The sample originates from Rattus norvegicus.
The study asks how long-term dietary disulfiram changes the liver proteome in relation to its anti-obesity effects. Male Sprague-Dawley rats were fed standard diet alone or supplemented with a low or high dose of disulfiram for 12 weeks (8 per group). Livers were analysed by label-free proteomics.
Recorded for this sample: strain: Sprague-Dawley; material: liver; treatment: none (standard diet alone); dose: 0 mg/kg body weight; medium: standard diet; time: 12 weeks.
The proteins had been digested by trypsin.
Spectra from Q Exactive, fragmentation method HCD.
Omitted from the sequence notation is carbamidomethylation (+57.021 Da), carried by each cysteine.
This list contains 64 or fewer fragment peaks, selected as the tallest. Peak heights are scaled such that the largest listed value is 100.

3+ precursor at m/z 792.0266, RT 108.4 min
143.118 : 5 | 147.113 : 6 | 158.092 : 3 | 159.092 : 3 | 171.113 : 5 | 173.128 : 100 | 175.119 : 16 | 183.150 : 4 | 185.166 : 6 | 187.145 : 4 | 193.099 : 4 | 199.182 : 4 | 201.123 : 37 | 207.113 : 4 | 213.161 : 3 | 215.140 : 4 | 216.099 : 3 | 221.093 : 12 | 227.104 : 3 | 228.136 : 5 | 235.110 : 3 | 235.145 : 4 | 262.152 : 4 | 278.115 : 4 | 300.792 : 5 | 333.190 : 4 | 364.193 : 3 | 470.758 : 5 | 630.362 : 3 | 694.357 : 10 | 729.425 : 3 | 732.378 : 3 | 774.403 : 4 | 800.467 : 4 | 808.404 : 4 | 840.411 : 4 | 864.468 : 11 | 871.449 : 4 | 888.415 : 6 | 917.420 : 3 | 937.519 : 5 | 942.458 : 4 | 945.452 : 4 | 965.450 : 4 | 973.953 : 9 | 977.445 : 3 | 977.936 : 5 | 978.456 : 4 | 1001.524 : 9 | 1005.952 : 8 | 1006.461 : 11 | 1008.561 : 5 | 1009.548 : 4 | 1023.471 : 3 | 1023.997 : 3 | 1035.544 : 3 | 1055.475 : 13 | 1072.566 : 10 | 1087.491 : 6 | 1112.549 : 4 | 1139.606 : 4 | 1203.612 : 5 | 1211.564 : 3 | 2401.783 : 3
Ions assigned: 175.119 y1 +R | 262.152 y2 +S | 333.190 y3 +A | 694.357 y6 +TM[Oxidation]L | 864.468 y8 +AV | 1001.524 y9 +H | 1072.566 y10 +A | 1203.612 y11 +M | 732.378 y13++ +M[Oxidation]L | 840.411 y15++ +SE | 977.445 y18++ +GGC | 1005.952 y19++ +G | 1087.491 y20++ +Y | 201.123 b2 +TV | 364.193 b3 +Y | 158.092 y1-NH3 | 630.362 y6-CH4SO | 729.425 y7-CH4SO | 800.467 y8-CH4SO | 1008.561 y10-CH4SO | 1139.606 y11-CH4SO | 808.404 y15-CH4SO++ | 973.953 y19-CH4SO++ | 173.128 a2 | 143.118 AV-CO internal | 171.113 AV internal | 193.099 YG-CO internal | 221.093 YG internal | 278.115 YGG internal | 1006.461 y19++ iso1
Candidates, best first:
- TVYGGGCSEM[Oxidation]LMAHAVTM[Oxidation]LASR 95%
Mods: oxidation on M10 and oxidation on M18 | Elemental formula: C97H160N28O33S4 | Monoisotopic mass: 2373.0585 Da | Matched intensity: 68% | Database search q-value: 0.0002 | From protein: T-complex protein 1 subunit beta (Cct2, Q5XIM9) | Protein's organism: Rattus norvegicus | Order not shown by the fragments: T1-V2, G5-C7, S8-E9, M10-L11, A15-V16, T17-L19